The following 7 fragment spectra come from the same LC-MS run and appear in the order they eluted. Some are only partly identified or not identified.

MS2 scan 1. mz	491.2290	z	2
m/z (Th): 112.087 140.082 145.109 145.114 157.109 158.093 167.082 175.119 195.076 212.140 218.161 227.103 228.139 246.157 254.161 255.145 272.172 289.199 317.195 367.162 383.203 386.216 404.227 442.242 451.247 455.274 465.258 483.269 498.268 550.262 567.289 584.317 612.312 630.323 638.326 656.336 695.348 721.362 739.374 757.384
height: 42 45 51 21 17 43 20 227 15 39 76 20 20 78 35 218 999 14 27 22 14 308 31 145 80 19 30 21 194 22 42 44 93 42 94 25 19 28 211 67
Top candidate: [+144.1021]-TAS[+79.9663]PEPR [very strong, 99%]
Modifications: an iTRAQ 4-plex tag on the N-terminus and phosphorylation on S3
Bonds covered: 5 of 6
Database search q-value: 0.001
Peaks accounted for:
Imm-R-NH3 112.09
cleaved tag 145.11
y(1)-H2O 157.11
y(1)-NH3 158.09
y(1) 175.12
a(1) 218.16
PE internal 227.10
b(1) 246.16
y(2)-H2O 254.16
y(2)-NH3 255.15
y(2) 272.17
a(2) 289.20
b(2) 317.20
y(3)-H2O 383.20
b(3)-H3PO4 386.22
prec-H3PO4(2+) 442.24
b(4)-H3PO4 483.27
y(4) 498.27
y(5)-H3PO4 567.29
b(5)-H3PO4 612.31
y(6)-H3PO4 638.33

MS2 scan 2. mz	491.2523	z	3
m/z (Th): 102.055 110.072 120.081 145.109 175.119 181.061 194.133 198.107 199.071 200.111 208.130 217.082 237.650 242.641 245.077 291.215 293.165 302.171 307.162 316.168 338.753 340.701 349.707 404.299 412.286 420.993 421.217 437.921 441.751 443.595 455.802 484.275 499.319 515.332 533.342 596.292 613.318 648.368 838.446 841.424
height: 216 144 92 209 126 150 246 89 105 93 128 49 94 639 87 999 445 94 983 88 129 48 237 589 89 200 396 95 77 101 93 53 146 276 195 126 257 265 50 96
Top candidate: [+144.1021]-RNS[+79.9663]EIDELK[+144.1021] [very strong, 99%]
Modifications: an iTRAQ 4-plex tag on the N-terminus, phosphorylation on S3 and an iTRAQ 4-plex tag on K9
Bonds covered: 5 of 8
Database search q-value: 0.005
Peaks accounted for:
Imm-E 102.06
cleaved tag 145.11
b(2)(2+) 208.13
DE-CO internal 217.08
b(3)-H3PO4(2+) 242.64
DE internal 245.08
y(1) 291.22
b(4)-H3PO4(2+) 307.16
y(2) 404.30
b(6)-H3PO4(2+) 421.22
b(3)-H3PO4 484.28
y(3)-H2O 515.33
y(3) 533.34
b(4)-H3PO4 613.32
y(4) 648.37
b(6)-H3PO4 841.42

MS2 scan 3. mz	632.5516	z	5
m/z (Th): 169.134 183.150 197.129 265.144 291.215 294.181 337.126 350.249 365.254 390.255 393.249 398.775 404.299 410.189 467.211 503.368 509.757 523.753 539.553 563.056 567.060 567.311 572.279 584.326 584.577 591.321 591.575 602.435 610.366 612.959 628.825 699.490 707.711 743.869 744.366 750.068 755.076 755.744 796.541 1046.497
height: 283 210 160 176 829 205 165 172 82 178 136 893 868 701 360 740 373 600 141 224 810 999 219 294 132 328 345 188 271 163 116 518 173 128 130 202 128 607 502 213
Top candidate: [+144.1021]-SSNRDDNLPLTEAVRPK[+144.1021]T[+79.9663]PPVVIK[+144.1021] [strong, 95%]
Modifications: an iTRAQ 4-plex tag on the N-terminus, an iTRAQ 4-plex tag on K17, phosphorylation on T18 and an iTRAQ 4-plex tag on K24
Bonds covered: 12 of 23
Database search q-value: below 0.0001
Peaks accounted for:
PV-CO internal 169.13
PV internal 197.13
y(1) 291.22
PPV internal 294.18
y(5)(2+) 350.25
PPVV internal 393.25
y(6)(2+) 398.78
y(2) 404.30
b(6)(2+) 410.19
b(7)(2+) 467.21
y(3) 503.37
b(8)(2+) 523.75
b(9)(2+) 572.28
y(4) 602.44
prec-H3PO4(5+) 612.96
b(10)(2+) 628.83
y(5) 699.49
b(12)(2+) 743.87
b(12)(2+)+i 744.37
y(6) 796.54
b(8) 1046.50

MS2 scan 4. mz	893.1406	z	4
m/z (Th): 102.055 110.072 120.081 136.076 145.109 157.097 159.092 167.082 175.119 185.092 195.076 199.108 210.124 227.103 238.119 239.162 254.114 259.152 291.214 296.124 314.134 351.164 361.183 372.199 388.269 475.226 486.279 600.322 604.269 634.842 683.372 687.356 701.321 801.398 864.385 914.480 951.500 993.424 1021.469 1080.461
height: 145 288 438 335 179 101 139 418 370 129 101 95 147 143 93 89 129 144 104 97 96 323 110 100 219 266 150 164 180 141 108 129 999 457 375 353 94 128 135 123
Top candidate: [+144.1021]-NLNNSNLFSPVNHDSEDLAS[+79.9663]PSEYPENGER [strong, 85%]; else [+144.1021]-NLNNSNLFS[+79.9663]PVNHDSEDLASPSEYPENGER [very weak, 5%]; else [+144.1021]-NLNNSNLFSPVNHDSEDLASPS[+79.9663]EYPENGER [very weak, 5%]
Positional isomers that this scan does not fully resolve.
Modifications: an iTRAQ 4-plex tag on the N-terminus and phosphorylation on S20
Bonds covered: 15 of 29
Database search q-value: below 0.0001
Peaks accounted for for the leading candidate:
Imm-E 102.06
Imm-H 110.07
Imm-F 120.08
Imm-Y 136.08
cleaved tag 145.11
SP-CO internal 157.10
SP-H2O internal 167.08
y(1) 175.12
SP internal 185.09
PE-CO internal 199.11
PE internal 227.10
y(4)(2+) 238.12
b(1) 259.15
PSE-H2O internal 296.12
PSE internal 314.13
y(6)(2+) 351.16
y(3) 361.18
y(4) 475.23
b(3) 486.28
b(4) 600.32
y(5) 604.27
b(5) 687.36
y(6) 701.32
b(6) 801.40
y(7) 864.39
b(7) 914.48
y(8) 993.42
b(17)(2+) 1021.47
y(9) 1080.46

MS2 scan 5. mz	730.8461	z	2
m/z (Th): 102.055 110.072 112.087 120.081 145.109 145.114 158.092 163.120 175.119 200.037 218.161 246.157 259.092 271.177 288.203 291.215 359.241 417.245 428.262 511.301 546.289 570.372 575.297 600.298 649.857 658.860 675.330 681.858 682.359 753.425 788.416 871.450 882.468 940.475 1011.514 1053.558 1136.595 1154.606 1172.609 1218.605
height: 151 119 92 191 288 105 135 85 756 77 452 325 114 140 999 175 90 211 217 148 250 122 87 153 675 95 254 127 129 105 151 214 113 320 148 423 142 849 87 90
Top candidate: [+144.1021]-TLS[+79.9663]M[+15.9949]IEEEIR [very strong, 99%]
Modifications: an iTRAQ 4-plex tag on the N-terminus, phosphorylation on S3 and oxidation on M4
Bonds covered: 8 of 9
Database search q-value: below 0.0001
Peaks accounted for:
Imm-E 102.06
Imm-R-NH3 112.09
cleaved tag 145.11
y(1)-NH3 158.09
y(1) 175.12
a(1) 218.16
b(1) 246.16
EE internal 259.09
y(2)-NH3 271.18
y(2) 288.20
b(2) 359.24
y(3) 417.25
b(3)-H3PO4 428.26
y(4) 546.29
b(4)-H3PO4 575.30
y(5) 675.33
prec-H3PO4(2+) 681.86
prec-H3PO4(2+)+i 682.36
y(6) 788.42
y(7)-CH4SO 871.45

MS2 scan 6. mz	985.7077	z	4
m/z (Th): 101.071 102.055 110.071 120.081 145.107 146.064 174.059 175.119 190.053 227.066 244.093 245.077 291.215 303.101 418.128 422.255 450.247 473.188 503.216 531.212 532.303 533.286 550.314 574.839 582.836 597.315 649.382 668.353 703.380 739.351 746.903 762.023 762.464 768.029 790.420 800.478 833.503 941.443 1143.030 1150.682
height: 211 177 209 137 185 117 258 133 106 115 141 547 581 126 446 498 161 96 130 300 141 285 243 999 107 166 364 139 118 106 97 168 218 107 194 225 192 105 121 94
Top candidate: [+144.1021]-ASFFAASDENHRPLS[+79.9663]AAS[+79.9663]NSDQLEEQALVQMK[+144.1021] [very weak, 30%]; else [+144.1021]-ASFFAASDENHRPLS[+79.9663]AASNS[+79.9663]DQLEEQALVQMK[+144.1021] [very weak, 30%]; else [+144.1021]-ASFFAASDENHRPLSAAS[+79.9663]NS[+79.9663]DQLEEQALVQMK[+144.1021] [very weak, 30%]
Positional isomers that this scan does not fully resolve.
Peaks accounted for for the leading candidate:
Imm-Q 101.07
Imm-E 102.06
Imm-H 110.07
Imm-F 120.08
y(1) 291.22
y(2) 422.26
b(3) 450.25
y(3)-H2O 532.30
y(3)-NH3 533.29
y(3) 550.31
b(4) 597.32
y(4) 649.38
b(5) 668.35
b(12)(2+) 739.35
y(5) 762.46
y(6) 833.50
b(8) 941.44

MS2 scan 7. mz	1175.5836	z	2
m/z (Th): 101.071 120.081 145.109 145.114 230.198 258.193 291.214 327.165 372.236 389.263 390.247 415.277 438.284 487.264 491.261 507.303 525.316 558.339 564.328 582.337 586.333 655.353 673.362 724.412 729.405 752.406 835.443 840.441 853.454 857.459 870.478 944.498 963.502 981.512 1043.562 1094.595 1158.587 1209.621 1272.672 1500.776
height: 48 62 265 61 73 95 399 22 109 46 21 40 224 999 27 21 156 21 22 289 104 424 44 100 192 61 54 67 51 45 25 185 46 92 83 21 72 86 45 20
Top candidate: [+144.1021]-LGGDVS[+79.9663]PTQIDVSQFGSFK[+144.1021] [strong, 85%]; else [+144.1021]-LGGDVSPT[+79.9663]QIDVSQFGSFK[+144.1021] [very weak, 15%]
Positional isomers that this scan does not fully resolve.
Modifications: an iTRAQ 4-plex tag on the N-terminus, phosphorylation on S6 and an iTRAQ 4-plex tag on K19
Bonds covered: 14 of 18
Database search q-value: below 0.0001
Peaks accounted for for the leading candidate:
Imm-Q 101.07
Imm-F 120.08
cleaved tag 145.11
a(1) 230.20
b(1) 258.19
y(1) 291.21
PTQ internal 327.17
b(3) 372.24
y(2) 438.28
b(4) 487.26
y(3)-H2O 507.30
y(3) 525.32
a(5) 558.34
y(4)-H2O 564.33
y(4) 582.34
b(5) 586.33
b(6)-H3PO4 655.35
y(5) 729.41
b(7)-H3PO4 752.41
y(6)-NH3 840.44
b(8)-H3PO4 853.45
y(6) 857.46
y(7) 944.50
b(9)-H3PO4 981.51
y(8) 1043.56
b(10)-H3PO4 1094.60
y(9) 1158.59
b(11)-H3PO4 1209.62
y(12) 1500.78

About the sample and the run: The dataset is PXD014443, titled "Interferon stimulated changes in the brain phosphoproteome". The biological source of the sample is Mus musculus. Experimental condition: material: primary astrocytes; extract: singly phosphorylated peptides; fraction: 2. Proteolysis: trypsin. The instrument was Q Exactive.